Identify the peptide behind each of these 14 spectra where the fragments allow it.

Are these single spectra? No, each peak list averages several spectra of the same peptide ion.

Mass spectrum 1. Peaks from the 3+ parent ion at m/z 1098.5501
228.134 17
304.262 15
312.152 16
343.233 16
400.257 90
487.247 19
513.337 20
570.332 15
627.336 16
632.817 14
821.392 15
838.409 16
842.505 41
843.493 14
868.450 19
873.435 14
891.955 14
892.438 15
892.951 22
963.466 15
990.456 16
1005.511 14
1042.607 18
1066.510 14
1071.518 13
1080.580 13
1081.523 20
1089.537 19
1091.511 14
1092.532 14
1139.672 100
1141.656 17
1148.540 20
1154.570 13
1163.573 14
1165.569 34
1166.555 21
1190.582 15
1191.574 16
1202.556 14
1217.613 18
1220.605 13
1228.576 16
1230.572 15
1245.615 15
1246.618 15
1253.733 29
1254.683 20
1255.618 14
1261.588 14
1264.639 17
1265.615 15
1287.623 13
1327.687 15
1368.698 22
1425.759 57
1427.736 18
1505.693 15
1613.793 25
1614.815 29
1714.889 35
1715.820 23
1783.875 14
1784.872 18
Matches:
- GVSFFNSVGGN[Deamidated]VVAQVTGM[Oxidation]GDNPSLSELIGPVK, low, 40%
- GVSFFNSVGGNVVAQVTGM[Oxidation]GDN[Deamidated]PSLSELIGPVK, very low, 35%
- GVSFFN[Deamidated]SVGGNVVAQVTGM[Oxidation]GDNPSLSELIGPVK, very low, 15%
The doubt is over which residue is modified.
What each peak is for the first candidate:
343.233,y3
400.257,y4
513.337,y5
842.505,y8
1042.607,y10
1139.672,y11
570.332,y11(2+)
1253.733,y12
627.336,y12(2+)
1368.698,y13
1425.759,y14
1228.576,y25(2+)
838.409,b8
1166.555,b12
1265.615,b13
1191.574,y24-17(2+)
821.392,b8-17
1148.540,b12-18
1092.532,precursor-18(3+)
228.134,QV internal

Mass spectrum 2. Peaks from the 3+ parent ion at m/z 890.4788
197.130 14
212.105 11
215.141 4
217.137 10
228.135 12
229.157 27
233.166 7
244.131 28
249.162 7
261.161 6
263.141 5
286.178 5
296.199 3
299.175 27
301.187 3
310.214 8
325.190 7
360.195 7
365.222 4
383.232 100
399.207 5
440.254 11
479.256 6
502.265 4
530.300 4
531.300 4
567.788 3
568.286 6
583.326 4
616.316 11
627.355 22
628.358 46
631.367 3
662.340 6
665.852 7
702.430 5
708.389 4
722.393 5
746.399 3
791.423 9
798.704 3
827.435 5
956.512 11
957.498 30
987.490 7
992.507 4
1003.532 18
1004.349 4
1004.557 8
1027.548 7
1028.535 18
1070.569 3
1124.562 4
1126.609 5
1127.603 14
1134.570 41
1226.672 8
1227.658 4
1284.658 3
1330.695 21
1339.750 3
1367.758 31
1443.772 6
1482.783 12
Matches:
- HGPLALIDADMPVIVVAPNN[Deamidated]ELLEK, medium, 80%
- HGPLALIDADMPVIVVAPN[Deamidated]NELLEK, very low, 10%
The doubt is over which residue is modified.
What each peak is for the first candidate:
631.367,y5
746.399,y6
957.498,y8
479.256,y8(2+)
1028.535,y9
1127.603,y10
1226.672,y11
1339.750,y12
702.430,b7
1003.532,b10
502.265,b10(2+)
1134.570,b11
567.788,b11(2+)
616.316,b12(2+)
1330.695,b13
665.852,b13(2+)
1443.772,b14
722.393,b14(2+)
310.214,PVI internal
1227.658,y11 iso1

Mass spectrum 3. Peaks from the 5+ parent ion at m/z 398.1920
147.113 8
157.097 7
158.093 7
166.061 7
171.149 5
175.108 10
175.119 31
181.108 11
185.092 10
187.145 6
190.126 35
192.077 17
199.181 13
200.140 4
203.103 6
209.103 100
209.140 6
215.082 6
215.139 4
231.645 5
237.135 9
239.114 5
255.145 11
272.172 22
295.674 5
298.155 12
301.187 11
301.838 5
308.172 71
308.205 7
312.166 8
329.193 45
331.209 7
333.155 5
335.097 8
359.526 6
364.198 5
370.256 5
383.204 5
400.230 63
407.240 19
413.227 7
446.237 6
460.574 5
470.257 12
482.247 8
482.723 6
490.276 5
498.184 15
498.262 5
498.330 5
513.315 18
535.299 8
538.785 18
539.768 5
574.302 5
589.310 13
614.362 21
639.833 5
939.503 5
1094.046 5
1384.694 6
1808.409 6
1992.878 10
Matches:
- HAHVVT[Phospho]TTTH[Phospho]KTLAGPR, very low, 35%
- HAHVVTT[Phospho]TTH[Phospho]KTLAGPR, very low, 25%
- HAHVVTTT[Phospho]TH[Phospho]KTLAGPR, very low, 15%
- HAHVVTTTT[Phospho]H[Phospho]KTLAGPR, very low, 10%
The doubt is over which residue is modified.
What each peak is for the first candidate:
175.119,y1
272.172,y2
329.193,y3
400.230,y4
513.315,y5
614.362,y6
209.103,b2
158.093,y1-17
255.145,y2-17
312.166,y3-17
383.204,y4-17
181.108,a2
175.108,TT-28 internal
185.092,TT-18 internal
187.145,TL-28 internal
203.103,TT internal
209.140,HV-28 internal
215.139,TL internal
237.135,HV internal
308.172,AHV internal
407.240,AHVV internal

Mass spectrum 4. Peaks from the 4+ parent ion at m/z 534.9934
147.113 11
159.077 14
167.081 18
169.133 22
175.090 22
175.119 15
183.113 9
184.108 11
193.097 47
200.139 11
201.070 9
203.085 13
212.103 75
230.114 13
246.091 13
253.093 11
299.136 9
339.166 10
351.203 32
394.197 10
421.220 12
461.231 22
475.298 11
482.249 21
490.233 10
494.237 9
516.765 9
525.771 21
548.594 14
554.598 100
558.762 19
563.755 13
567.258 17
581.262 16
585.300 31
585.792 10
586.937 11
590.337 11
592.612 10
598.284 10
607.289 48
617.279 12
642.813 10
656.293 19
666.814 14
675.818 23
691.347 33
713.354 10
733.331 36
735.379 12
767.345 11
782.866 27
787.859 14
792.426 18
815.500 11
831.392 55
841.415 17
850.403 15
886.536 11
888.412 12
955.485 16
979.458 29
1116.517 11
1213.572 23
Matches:
- GTAMN[Deamidated]PVDHPHGGGEGRN[Deamidated]FGK, high, 99%
What each peak is:
147.113,y1
351.203,y3
979.458,y10
490.233,y10(2+)
1116.517,y11
558.762,y11(2+)
1213.572,y12
607.289,y12(2+)
675.818,y13(2+)
733.331,y14(2+)
782.866,y15(2+)
831.392,y16(2+)
554.598,y16(3+)
159.077,b2
230.114,b3
598.284,y12-18(2+)
666.814,y13-18(2+)
212.103,b3-18
175.090,AM-28 internal
203.085,AM internal
253.093,DH internal

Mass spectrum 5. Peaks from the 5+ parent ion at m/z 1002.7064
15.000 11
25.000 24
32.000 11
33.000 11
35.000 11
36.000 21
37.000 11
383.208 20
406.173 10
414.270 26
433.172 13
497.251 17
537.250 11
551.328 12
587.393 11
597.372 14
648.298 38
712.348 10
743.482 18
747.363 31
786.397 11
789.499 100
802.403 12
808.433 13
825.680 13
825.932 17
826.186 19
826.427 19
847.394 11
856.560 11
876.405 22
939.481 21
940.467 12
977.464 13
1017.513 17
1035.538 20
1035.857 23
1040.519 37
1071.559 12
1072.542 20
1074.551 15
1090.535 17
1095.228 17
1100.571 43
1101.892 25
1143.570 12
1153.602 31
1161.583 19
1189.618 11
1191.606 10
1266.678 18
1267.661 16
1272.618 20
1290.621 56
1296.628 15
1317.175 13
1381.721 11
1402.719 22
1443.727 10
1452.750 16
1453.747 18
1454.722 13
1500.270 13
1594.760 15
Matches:
- GYGQEIVETLAEYASVPVWNGLTNEFHPTQLLADLLTMQEHLPGK, fairly high, 90%
What each peak is:
414.270,y4
551.328,y5
808.433,y7
939.481,y8
1040.519,y9
1153.602,y10
1266.678,y11
1381.721,y12
1452.750,y13
1071.559,y19(2+)
1317.175,y23(2+)
1100.571,y29(3+)
1454.722,y39(3+)
406.173,b4
648.298,b6
747.363,b7
876.405,b8
977.464,b9
1090.535,b10
1161.583,b11
1290.621,b12
1072.542,b10-18
1143.570,b11-18
1272.618,b12-18
1594.760,b15-17
383.208,PVW internal
497.251,PVWN internal
1267.661,y11 iso1
1453.747,y13 iso1

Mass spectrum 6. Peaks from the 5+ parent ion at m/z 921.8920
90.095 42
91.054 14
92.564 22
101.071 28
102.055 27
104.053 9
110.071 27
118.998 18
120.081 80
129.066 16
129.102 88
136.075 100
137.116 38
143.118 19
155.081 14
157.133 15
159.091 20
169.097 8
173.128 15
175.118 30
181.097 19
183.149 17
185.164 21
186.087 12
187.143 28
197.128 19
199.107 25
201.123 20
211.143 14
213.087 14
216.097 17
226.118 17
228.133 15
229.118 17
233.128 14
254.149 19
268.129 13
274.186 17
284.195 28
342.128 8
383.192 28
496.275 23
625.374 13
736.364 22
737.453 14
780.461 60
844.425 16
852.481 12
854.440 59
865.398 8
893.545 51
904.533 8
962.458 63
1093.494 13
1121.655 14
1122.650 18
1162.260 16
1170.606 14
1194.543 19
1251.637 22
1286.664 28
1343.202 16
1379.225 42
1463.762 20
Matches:
- GVLKPGVELVEPTSGN[Deamidated]TGIALAYVAAARGYKLTLTMPETMSIER, fairly high, 90%
What each peak is:
175.118,y1
736.364,y6
865.398,y7
962.458,y8
1093.494,y9
1194.543,y10
1286.664,y23(2+)
1343.202,y24(2+)
1162.260,y33(3+)
780.461,b8
893.545,b9
1121.655,b11
129.102,a2
254.149,PGV internal
383.192,PGVE internal
496.275,PGVEL internal
102.055,imm. E
104.053,imm. M
136.075,imm. Y
1122.650,b11 iso1

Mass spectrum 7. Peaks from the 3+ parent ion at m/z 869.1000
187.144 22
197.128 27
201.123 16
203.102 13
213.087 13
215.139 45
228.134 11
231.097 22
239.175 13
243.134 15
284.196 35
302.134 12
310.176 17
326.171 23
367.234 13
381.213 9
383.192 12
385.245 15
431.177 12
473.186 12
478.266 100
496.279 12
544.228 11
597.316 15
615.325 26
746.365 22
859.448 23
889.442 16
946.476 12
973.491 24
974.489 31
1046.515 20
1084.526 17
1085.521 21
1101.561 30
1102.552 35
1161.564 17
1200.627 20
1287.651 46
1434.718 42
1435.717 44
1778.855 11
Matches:
- GLLTEAELDDIFSVQN[Deamidated]LMHPAYK, high, 99%
What each peak is:
310.176,y2
381.213,y3
478.266,y4
615.325,y5
746.365,y6
859.448,y7
974.489,y8
1102.552,y9
1435.717,y12
1778.855,y15
946.476,y16(2+)
1046.515,y18(2+)
1161.564,y20(2+)
284.196,b3
385.245,b4
1085.521,y9-17
367.234,b4-18
496.279,b5-18
187.144,LT-28 internal
197.128,LT-18 internal
203.102,TE-28 internal
213.087,TE-18 internal
215.139,LT internal
228.134,VQ internal
231.097,TE internal
243.134,EL internal
302.134,TEA internal
431.177,TEAE internal
473.186,ELDD internal

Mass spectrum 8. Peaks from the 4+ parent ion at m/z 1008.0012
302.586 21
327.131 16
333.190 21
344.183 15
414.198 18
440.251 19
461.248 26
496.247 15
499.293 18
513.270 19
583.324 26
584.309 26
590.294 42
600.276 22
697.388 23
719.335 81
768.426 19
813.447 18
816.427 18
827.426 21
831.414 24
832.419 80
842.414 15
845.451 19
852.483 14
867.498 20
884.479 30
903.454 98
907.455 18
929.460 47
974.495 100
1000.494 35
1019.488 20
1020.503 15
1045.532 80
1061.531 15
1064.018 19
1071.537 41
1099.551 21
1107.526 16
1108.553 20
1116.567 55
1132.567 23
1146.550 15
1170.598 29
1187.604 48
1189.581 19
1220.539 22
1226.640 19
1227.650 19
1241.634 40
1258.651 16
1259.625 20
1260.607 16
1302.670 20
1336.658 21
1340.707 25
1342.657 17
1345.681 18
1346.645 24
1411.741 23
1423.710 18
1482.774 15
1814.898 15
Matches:
- GIDQVALAVSEMDRVTQQN[Deamidated]ASLVQESAAAAAALEEQASR, high, 98%
What each peak is:
333.190,y3
461.248,y4
590.294,y5
719.335,y6
832.419,y7
903.454,y8
974.495,y9
1045.532,y10
1116.567,y11
1187.604,y12
1258.651,y13
1345.681,y14
1108.553,y22(2+)
414.198,b4
513.270,b5
584.309,b6
697.388,b7
768.426,b8
867.498,b9
907.455,b17(2+)
1342.657,b25(2+)
1099.551,y11-17
1170.598,y12-17
1241.634,y13-17
842.414,y17-18(2+)
496.247,b5-17
1020.503,b19-17(2+)

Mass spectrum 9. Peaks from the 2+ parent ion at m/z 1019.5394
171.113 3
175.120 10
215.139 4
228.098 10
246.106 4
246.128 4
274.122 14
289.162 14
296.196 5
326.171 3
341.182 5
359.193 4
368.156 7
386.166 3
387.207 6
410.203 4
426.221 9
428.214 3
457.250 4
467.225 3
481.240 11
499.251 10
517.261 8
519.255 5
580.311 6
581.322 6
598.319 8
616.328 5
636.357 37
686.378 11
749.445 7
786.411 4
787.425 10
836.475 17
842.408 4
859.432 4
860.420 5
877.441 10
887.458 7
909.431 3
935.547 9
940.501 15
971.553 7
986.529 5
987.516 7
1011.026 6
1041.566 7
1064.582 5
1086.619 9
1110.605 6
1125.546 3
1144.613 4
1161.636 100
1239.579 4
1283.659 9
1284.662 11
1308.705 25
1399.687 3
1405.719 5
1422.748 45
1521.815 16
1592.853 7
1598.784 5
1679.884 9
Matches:
- GSTLSAVNFPEVSLPLHGGR, high, 99%
What each peak is:
175.120,y1
289.162,y3
426.221,y4
636.357,y6
749.445,y7
836.475,y8
935.547,y9
1064.582,y10
1161.636,y11
581.322,y11(2+)
1308.705,y12
1422.748,y13
1521.815,y14
1592.853,y15
1679.884,y16
246.106,b3
359.193,b4
517.261,b6
616.328,b7
877.441,b9
1144.613,y11-17
1405.719,y13-17
228.098,b3-18
341.182,b4-18
428.214,b5-18
499.251,b6-18
598.319,b7-18
859.432,b9-18
860.420,b9-17
1011.026,precursor-17(2+)
171.113,AV internal
215.139,TL internal
326.171,PEV internal

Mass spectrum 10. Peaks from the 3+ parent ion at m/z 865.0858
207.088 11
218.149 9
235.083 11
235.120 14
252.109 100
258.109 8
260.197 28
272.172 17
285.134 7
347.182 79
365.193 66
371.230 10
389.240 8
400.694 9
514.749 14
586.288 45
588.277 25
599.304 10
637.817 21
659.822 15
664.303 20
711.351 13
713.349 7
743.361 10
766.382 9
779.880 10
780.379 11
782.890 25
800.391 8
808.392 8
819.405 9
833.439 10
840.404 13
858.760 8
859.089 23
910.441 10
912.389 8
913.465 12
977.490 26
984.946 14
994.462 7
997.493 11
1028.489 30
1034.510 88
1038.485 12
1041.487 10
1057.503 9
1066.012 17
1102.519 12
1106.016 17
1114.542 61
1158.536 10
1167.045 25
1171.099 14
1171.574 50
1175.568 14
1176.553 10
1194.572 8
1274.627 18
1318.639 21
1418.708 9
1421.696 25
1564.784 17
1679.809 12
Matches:
- HNLPHN[Deamidated]SLN[Deamidated]FVFHGGSGSTAQEIK, high, 98%
What each peak is:
260.197,y2
389.240,y3
833.439,y8
977.490,y10
1034.510,y11
1171.574,y12
586.288,y12(2+)
1318.639,y13
659.822,y13(2+)
1564.784,y15
782.890,y15(2+)
1679.809,y16
840.404,y16(2+)
819.405,y23(3+)
252.109,b2
365.193,b3
599.304,b5
1176.553,b10
780.379,b13(2+)
371.230,y3-18
1057.503,y20-18(2+)
235.083,b2-17
347.182,b3-18
1158.536,b10-18
994.462,b19-18(2+)
859.089,precursor-18(3+)
235.120,PH internal
258.109,QE internal
285.134,FH internal

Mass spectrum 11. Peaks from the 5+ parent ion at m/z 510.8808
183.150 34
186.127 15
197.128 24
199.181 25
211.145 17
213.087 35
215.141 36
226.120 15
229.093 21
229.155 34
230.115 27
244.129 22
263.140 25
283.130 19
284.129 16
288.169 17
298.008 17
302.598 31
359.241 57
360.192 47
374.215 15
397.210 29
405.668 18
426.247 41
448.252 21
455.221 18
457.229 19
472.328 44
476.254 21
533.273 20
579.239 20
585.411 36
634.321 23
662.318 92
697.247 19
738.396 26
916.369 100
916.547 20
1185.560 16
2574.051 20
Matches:
- GLYAHMLNGEVPDLELGGVLIALR, low, 60%
What each peak is:
359.241,y3
472.328,y4
585.411,y5
1185.560,b11

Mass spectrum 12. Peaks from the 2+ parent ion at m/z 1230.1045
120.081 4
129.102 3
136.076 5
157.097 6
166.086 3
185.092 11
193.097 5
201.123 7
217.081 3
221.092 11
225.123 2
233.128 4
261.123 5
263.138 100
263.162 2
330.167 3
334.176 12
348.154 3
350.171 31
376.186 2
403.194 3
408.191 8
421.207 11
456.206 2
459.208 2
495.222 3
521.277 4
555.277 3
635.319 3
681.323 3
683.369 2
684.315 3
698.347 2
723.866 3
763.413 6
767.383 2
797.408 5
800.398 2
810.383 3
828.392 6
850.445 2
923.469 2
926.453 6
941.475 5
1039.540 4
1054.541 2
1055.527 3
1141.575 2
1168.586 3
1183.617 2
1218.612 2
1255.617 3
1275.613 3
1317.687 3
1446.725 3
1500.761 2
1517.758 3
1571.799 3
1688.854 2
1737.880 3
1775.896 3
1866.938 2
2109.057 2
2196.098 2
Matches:
- GYLSPYFIN[Deamidated]KPETGAVELESPF, fairly high, 90%
What each peak is:
166.086,y1
263.138,y2
350.171,y3
1275.613,y12
221.092,b2
334.176,b3
421.207,b4
681.323,b6
828.392,b7
941.475,b8
1055.527,b19(2+)
403.194,b4-18
810.383,b7-18
923.469,b8-18
193.097,a2
800.398,a7
157.097,SP-28 internal
185.092,SP internal
201.123,LS internal
217.081,ES internal
233.128,PY-28 internal
261.123,PY internal
330.167,LES internal
348.154,SPY internal
376.186,FIN[Deamidated] internal
408.191,PYF internal
456.206,PETGA internal
459.208,ELES internal
495.222,SPYF internal
521.277,PYFI internal
555.277,PETGAV internal
120.081,imm. F
136.076,imm. Y

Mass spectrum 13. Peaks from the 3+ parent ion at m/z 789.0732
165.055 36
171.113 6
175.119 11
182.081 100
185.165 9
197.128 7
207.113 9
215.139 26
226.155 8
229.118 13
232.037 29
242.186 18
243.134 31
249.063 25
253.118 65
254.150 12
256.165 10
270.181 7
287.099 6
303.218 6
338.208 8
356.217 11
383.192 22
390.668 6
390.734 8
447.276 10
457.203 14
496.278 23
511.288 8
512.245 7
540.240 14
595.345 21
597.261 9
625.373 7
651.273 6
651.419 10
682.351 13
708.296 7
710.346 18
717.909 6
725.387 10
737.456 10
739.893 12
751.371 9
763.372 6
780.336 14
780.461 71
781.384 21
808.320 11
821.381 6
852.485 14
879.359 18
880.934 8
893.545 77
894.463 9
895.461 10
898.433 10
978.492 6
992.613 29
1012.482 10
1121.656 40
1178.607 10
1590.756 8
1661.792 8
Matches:
- GVLKPGVELVEPTS[Phospho]GNTGIALAY, low, 45%
- GVLKPGVELVEPT[Phospho]SGNTGIALAY, very low, 25%
- GVLKPGVELVEPTSGNT[Phospho]GIALAY, very low, 20%
The doubt is over which residue is modified.
What each peak is for the first candidate:
182.081,y1
253.118,y2
270.181,b3
651.419,b7
780.461,b8
390.734,b8(2+)
893.545,b9
447.276,b9(2+)
992.613,b10
1121.656,b11
242.186,a3
171.113,GI internal
215.139,EL-28 internal
226.155,KP internal
229.118,VE internal
243.134,EL internal
254.150,PGV internal
256.165,ALA internal
383.192,PGVE internal
496.278,PGVEL internal
595.345,PGVELV internal

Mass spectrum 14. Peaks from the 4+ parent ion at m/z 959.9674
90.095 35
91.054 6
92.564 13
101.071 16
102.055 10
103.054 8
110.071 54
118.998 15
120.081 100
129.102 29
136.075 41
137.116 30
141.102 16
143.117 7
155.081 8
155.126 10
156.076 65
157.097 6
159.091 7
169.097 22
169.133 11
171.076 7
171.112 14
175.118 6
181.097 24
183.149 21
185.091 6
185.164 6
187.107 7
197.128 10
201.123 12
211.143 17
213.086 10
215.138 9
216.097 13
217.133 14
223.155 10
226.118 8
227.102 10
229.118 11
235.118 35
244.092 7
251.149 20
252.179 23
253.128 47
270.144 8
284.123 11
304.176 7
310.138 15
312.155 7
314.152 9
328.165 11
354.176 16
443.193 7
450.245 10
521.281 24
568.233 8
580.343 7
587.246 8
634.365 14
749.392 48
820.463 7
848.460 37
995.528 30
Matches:
- HLAGAAIDVFPTEPATNSDPFTSPLCEFDNVLLTPH, fairly high, 90%
What each peak is:
156.076,y1
253.128,y2
354.176,y3
580.343,y5
251.149,b2
450.245,b5
521.281,b6
634.365,b7
749.392,b8
848.460,b9
995.528,b10
235.118,y2-18
304.176,b3-18
223.155,a2
820.463,a9
141.102,PA-28 internal
157.097,SP-28 internal
169.097,PA internal
183.149,PL-28 internal
185.091,SP internal
197.128,LT-18 internal
201.123,ID-28 internal
211.143,PL internal
213.086,DP internal
215.138,LT internal
216.097,TN internal
227.102,EP internal
229.118,ID internal
270.144,PAT internal
314.152,PLC internal
443.193,PLCE internal
102.055,imm. E
110.071,imm. H
120.081,imm. F

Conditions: Organism(s): Escherichia coli. Fragmented using HCD.